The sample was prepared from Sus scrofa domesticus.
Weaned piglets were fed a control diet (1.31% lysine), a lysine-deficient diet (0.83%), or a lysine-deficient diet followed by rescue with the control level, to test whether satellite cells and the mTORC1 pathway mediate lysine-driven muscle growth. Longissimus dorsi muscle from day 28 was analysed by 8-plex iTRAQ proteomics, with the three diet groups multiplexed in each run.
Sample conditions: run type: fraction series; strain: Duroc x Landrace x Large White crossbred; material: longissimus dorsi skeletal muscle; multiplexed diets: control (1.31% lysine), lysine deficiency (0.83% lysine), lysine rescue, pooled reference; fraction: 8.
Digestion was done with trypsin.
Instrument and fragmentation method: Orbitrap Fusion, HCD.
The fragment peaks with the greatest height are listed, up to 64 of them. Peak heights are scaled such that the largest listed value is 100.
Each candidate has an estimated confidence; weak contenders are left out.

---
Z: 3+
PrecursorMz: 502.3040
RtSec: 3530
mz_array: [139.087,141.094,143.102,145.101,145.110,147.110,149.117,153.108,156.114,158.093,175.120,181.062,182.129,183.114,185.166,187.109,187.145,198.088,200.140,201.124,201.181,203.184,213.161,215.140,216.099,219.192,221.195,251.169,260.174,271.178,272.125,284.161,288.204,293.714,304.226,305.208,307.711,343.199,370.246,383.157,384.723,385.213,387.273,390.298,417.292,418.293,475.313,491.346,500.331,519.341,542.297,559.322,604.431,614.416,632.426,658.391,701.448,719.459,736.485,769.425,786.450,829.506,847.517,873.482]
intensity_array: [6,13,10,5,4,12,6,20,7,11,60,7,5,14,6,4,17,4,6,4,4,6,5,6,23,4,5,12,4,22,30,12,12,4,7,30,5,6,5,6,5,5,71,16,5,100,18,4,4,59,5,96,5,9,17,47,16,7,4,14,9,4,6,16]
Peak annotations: 175.120 y1 +R; 288.204 y2 +L; 387.273 y3 +V; 559.322 y5 +GD; 658.391 y6 +V; 786.450 y7 +Q; 873.482 y8 +S; 519.341 b2 +(+304.21)-IT; 632.426 b3 +L; 719.459 b4 +S; 847.517 b5 +Q; 158.093 y1-NH3; 271.178 y2-NH3; 370.246 y3-NH3; 542.297 y5-NH3; 769.425 y7-NH3; 384.723 y7-H2O++; 385.213 y7-NH3++; 614.416 b3-H2O; 701.448 b4-H2O; 829.506 b5-H2O; 491.346 a2; 604.431 a3; 183.114 int LS-H2O; 185.166 int VL-CO; 187.145 int TL-CO; 198.088 int SQ-H2O; 201.124 int LS; 213.161 int VL; 215.140 int TL; 216.099 int SQ; 272.125 int VGD
Best candidate: (+304.21)-ITLSQVGDVLR (0.99)
Formula: C59[13C]7H117N18[15N]O20
Explained intensity: 63%
Backbone bonds with an ion: 8 of 10
Precursor neutral mass: 1503.890 Da